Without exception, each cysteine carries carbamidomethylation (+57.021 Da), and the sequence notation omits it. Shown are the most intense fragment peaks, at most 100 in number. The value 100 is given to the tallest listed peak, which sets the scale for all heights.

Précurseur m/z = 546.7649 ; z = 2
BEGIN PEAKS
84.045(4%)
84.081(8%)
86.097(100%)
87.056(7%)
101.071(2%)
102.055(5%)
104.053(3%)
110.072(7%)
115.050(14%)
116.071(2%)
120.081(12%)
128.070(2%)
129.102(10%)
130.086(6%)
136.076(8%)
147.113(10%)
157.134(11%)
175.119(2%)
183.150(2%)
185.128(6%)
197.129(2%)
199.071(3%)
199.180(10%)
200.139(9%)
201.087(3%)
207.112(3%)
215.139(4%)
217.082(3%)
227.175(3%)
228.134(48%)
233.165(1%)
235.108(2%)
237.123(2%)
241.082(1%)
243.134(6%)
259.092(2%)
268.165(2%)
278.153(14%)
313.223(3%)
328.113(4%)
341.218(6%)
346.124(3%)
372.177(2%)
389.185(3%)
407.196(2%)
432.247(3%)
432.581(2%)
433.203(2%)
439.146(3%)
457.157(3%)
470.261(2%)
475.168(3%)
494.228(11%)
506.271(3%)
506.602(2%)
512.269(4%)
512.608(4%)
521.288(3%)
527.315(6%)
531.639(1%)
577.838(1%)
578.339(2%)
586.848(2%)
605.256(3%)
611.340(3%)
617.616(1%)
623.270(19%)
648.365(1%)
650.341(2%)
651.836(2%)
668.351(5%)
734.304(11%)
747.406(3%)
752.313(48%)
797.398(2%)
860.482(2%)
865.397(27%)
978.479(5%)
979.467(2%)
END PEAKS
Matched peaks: 147.113: y1 +K | 278.153: y2 +M | 407.196: y3 +E | 494.228: y4 +S | 623.270: y5 +E | 752.313: y6 +E | 865.397: y7 +I | 433.203: y7 2+ | 978.479: y8 +L | 115.050: b1 +[Carbamyl]-A | 228.134: b2 +L | 341.218: b3 +I | 470.261: b4 +E | 129.102: y1-H2O | 130.086: y1-NH3 | 389.185: y3-H2O | 605.256: y5-H2O | 734.304: y6-H2O | 87.056: a1 | 200.139: a2 | 313.223: a3 | 199.071: internal-ES-H2O | 199.180: internal-LI-CO | 215.139: internal-IE-CO | 217.082: internal-ES | 227.175: internal-LI | 241.082: internal-EE-H2O | 243.134: internal-IE | 259.092: internal-EE | 328.113: internal-EES-H2O | 346.124: internal-EES | 372.177: internal-IEE | 475.168: internal-EESE | 84.045: imm. E-H2O | 84.081: imm. K-NH3 | 86.097: imm. L/I | 102.055: imm. E | 104.053: imm. M
What it could be: {"[Carbamyl]-ALIEESEMK": 0.99}
Modifications: carbamylation on the N-terminus | Elemental formula: C45H77N11O18S | Calculated mass: 1091.5169 Da | Intensity explained: 77% | Taxon: Homo sapiens | Precursor neutral mass: 1091.515 Da

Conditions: Origin (species): Homo sapiens. Sample details: strain: U2OS; treatment: hydroxyurea; time: 24 h; extract: His10-SUMO-2 conjugate purification (denaturing). The digest was prepared with trypsin. For these spectra the fragmentation method was HCD.